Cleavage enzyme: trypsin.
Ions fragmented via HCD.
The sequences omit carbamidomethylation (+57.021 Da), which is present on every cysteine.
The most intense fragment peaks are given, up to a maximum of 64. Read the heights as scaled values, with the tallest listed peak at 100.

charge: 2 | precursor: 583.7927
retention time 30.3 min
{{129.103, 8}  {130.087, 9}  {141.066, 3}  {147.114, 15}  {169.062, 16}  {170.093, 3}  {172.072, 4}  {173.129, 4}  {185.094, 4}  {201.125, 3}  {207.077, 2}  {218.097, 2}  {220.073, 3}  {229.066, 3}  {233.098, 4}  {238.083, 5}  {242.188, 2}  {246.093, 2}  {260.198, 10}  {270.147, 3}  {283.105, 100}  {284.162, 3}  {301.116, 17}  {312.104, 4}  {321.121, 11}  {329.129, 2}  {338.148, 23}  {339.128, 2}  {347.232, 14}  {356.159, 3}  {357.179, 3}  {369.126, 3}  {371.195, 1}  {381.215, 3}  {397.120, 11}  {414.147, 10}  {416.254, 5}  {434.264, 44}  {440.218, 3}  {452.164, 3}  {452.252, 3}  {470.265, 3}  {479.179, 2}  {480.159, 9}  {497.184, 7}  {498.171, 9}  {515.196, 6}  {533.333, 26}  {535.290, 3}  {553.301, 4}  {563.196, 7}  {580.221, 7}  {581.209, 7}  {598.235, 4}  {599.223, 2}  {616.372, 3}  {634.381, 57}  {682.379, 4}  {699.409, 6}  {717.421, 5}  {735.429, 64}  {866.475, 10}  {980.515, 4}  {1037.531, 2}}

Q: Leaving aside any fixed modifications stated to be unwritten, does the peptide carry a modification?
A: No, there is none to report.

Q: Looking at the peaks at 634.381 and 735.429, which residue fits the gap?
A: Gap: 101.048 | Match: threonine (T) | Residue mass: 101.048

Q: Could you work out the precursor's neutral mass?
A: 1165.571 Da = 2 × (m/z − 1.00728).

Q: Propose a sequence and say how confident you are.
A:
1. EGNMTTVSSLK: 99%

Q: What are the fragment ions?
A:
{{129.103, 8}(y1-H2O+)  {130.087, 9}(y1-NH3+)  {141.066, 3}(unassigned)  {147.114, 15}(y1+)  {169.062, 16}(b2-H2O+)  {170.093, 3}(unassigned)  {172.072, 4}(int(GN))  {173.129, 4}(int(TV-CO))  {185.094, 4}(unassigned)  {201.125, 3}(int(TV))  {207.077, 2}(unassigned)  {218.097, 2}(int(NM-CO))  {220.073, 3}(unassigned)  {229.066, 3}(unassigned)  {233.098, 4}(int(MT))  {238.083, 5}(unassigned)  {242.188, 2}(y2-H2O+)  {246.093, 2}(int(NM))  {260.198, 10}(y2+)  {270.147, 3}(unassigned)  {283.105, 100}(b3-H2O+)  {284.162, 3}(unassigned)  {301.116, 17}(b3+)  {312.104, 4}(unassigned)  {321.121, 11}(unassigned)  {329.129, 2}(unassigned)  {338.148, 23}(unassigned)  {339.128, 2}(unassigned)  {347.232, 14}(y3+)  {356.159, 3}(unassigned)  {357.179, 3}(unassigned)  {369.126, 3}(unassigned)  {371.195, 1}(unassigned)  {381.215, 3}(unassigned)  {397.120, 11}(unassigned)  {414.147, 10}(b4-H2O+)  {416.254, 5}(y4-H2O+)  {434.264, 44}(y4+)  {440.218, 3}(unassigned)  {452.164, 3}(unassigned)  {452.252, 3}(unassigned)  {470.265, 3}(unassigned)  {479.179, 2}(unassigned)  {480.159, 9}(unassigned)  {497.184, 7}(unassigned)  {498.171, 9}(unassigned)  {515.196, 6}(b5-H2O+)  {533.333, 26}(y5+)  {535.290, 3}(unassigned)  {553.301, 4}(unassigned)  {563.196, 7}(unassigned)  {580.221, 7}(unassigned)  {581.209, 7}(unassigned)  {598.235, 4}(unassigned)  {599.223, 2}(unassigned)  {616.372, 3}(y6-H2O+)  {634.381, 57}(y6+)  {682.379, 4}(unassigned)  {699.409, 6}(unassigned)  {717.421, 5}(y7-H2O+)  {735.429, 64}(y7+)  {866.475, 10}(y8+)  {980.515, 4}(y9+)  {1037.531, 2}(y10+)}

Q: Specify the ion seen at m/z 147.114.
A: m/z 147.114 = y1+; the last residue (K), charge 1+.

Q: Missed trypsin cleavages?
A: No missed sites.